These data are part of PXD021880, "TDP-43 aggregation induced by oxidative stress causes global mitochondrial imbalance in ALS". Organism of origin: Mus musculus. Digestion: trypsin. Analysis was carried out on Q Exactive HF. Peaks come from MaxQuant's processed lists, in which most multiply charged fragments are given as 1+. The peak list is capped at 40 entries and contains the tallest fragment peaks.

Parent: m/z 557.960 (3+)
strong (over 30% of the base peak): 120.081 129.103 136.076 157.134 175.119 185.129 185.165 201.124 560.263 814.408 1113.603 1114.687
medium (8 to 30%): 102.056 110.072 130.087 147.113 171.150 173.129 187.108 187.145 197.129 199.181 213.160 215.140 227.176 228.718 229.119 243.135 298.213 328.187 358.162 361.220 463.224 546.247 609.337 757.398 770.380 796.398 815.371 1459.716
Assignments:
| m/z | ion |
|---|---|
| 185.165 | a2+ |
| 560.263 | y4+ |
| 175.119 | y1+ |
| 1459.716 | y11+ |
| 213.160 | b2+ |
| 102.056 | Imm-E |
Candidates: {"IVLRLEC[+57.0215]VEPNC[+71.0371]R": "toss-up"}